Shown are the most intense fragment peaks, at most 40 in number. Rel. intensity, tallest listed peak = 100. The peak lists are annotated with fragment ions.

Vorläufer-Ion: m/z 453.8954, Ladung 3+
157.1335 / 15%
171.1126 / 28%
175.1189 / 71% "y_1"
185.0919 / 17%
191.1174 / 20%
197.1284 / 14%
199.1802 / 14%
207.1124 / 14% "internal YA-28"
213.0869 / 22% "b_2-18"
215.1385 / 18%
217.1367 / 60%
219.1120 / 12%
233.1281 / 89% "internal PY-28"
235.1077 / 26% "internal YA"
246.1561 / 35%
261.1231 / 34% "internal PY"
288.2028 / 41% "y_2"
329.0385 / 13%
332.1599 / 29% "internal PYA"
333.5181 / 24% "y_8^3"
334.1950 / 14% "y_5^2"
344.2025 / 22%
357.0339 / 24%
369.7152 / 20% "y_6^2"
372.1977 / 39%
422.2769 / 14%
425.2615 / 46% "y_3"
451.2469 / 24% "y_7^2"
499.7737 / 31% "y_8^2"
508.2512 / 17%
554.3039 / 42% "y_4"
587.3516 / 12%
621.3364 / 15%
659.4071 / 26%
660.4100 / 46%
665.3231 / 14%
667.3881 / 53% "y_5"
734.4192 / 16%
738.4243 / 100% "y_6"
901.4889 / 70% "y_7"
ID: ETMPYALEHLR [0.99]
Modifications: none | Calculated monoisotopic mass: 1358.6653 Da | Precursor error: -0.7 ppm | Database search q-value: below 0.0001 | Protein: Histidine--tRNA ligase (SPO0668, Q5LVN2) | Order not fixed by the main ion series: E1-M3

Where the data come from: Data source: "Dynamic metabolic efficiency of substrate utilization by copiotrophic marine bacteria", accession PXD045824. Organisms in this study: Alteromonas macleodii and Ruegeria pomeroyi DSS-3. Recorded for this sample: strain: DSS-3; material: cells; medium: acetate. Digest: trypsin. Instrument used: Orbitrap Fusion.